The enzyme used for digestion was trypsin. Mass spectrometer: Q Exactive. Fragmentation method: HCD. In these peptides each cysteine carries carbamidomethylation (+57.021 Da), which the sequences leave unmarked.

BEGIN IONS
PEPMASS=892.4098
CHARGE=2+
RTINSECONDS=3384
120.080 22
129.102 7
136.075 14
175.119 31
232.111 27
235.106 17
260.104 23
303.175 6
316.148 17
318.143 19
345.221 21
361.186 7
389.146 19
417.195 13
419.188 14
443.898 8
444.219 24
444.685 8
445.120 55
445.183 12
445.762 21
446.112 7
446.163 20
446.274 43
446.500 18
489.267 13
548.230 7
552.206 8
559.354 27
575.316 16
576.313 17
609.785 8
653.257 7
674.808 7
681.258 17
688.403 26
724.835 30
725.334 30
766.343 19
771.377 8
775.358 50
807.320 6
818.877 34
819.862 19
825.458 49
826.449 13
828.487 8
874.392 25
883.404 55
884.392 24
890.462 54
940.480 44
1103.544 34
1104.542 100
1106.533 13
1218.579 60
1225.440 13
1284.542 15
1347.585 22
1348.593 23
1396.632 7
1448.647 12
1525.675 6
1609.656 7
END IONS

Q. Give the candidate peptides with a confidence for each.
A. FSTTEDYDHEITGLR
Assignment confidence: 99%

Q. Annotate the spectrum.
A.
ion	m/z
y1 +R	175.12
y3 +GL	345.22
y4 +T	446.27
y5 +I	559.35
y6 +E	688.40
y7 +H	825.46
y8 +D	940.48
y9 +Y	1103.54
y10 +D	1218.58
y10^2	609.79
y12 +TE	1448.65
y12^2	724.84
y13^2 +T	775.36
y14^2 +S	818.88
b2 +FS	235.11
y13-H2O^2	766.34
b3-H2O	318.14
b4-H2O	419.19
b5-H2O	548.23
p-H2O^2	883.40
imm(F)	120.08
imm(Y)	136.08
y12^2 isotope	725.33